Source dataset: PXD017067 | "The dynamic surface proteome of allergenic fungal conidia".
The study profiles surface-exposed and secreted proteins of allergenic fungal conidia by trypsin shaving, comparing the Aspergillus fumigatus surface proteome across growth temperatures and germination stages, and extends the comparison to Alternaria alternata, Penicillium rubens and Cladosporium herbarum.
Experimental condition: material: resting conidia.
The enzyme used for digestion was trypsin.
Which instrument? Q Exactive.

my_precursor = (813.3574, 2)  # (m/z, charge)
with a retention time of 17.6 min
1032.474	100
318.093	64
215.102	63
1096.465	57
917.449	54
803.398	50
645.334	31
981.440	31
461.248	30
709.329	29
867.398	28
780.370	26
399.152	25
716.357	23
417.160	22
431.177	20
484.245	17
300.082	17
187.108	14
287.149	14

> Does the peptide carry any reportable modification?
Yes. Modification entry: oxidation on M11.

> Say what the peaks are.
m/z 1032.47: y10-64
m/z 318.09: int DSD
m/z 215.10: b2
m/z 1096.47: y10
m/z 803.40: y8-64
m/z 645.33: y6-64
m/z 981.44: y9
m/z 461.25: y4
m/z 709.33: y6
m/z 867.40: y8
m/z 780.37: y7
m/z 399.15: b4-18
m/z 417.16: b4
m/z 431.18: int DSDL
m/z 300.08: int DSD-18
m/z 187.11: a2

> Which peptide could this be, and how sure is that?
VDSDLDNSATM(+15.99)GTQR, probability 99%

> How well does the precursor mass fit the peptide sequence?
Referenced to the computed m/z of 813.3572, the error is +0.2 ppm.

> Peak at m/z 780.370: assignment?
m/z 780.370 is due to y7, that is, the last 7 residues (ATMGTQR), charge 1+.

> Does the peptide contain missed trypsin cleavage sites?
Count: 0.